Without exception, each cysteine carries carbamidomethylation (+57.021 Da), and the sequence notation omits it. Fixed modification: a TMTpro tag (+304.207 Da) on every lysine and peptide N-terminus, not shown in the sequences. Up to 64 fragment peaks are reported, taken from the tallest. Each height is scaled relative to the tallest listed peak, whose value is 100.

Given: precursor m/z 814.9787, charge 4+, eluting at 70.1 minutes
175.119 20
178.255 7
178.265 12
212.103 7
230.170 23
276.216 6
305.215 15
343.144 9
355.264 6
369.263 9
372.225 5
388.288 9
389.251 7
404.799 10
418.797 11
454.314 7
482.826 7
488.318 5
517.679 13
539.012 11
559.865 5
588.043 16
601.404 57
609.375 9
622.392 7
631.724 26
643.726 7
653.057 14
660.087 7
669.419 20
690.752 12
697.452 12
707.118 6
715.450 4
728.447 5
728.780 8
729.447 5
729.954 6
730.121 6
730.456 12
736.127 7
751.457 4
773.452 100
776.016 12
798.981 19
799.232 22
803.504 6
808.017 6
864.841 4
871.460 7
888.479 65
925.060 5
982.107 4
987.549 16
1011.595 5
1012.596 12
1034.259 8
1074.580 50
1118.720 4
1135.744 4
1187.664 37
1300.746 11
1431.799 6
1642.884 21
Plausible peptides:
- KVAGM(ox)AKPNMIISVN(deam)GDLVTIR (99%)
Modifications: oxidation on M5 and deamidation on N15; Precursor error: -0.4 ppm; Share of listed intensity explained: 66%; Cleavages seen: 16 of 21; Measured neutral mass: 3255.886 Da
Ions assigned: {"175.119": "y1+", "389.251": "y3+", "488.318": "y4+", "601.404": "y5+", "773.452": "y7+", "888.479": "y8+", "987.549": "y9+", "1074.580": "y10+", "1187.664": "y11+", "1300.746": "y12+", "1431.799": "y13+", "1642.884": "y15+", "369.263": "b1++", "418.797": "b2++", "454.314": "b3++", "482.826": "b4++", "808.017": "b7++", "539.012": "b7+++", "609.375": "b9+++", "653.057": "b10+++", "690.752": "b11+++", "728.447": "b12+++", "372.225": "y3-NH3+", "871.460": "y8-NH3+", "1118.720": "b6-CH4SO+", "798.981": "p-CH4SO++++", "212.103": "internal PN", "343.144": "internal PNM", "305.215": "tag ion", "728.780": "b12+++ 13C", "799.232": "p-CH4SO++++ 13C"}

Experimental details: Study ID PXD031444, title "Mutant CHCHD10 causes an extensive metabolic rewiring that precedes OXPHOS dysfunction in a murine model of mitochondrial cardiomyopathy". Species sampled: Mus musculus. The sample: material: heart. The sample was digested using trypsin. Instrument and fragmentation method: Orbitrap Fusion Lumos, HCD.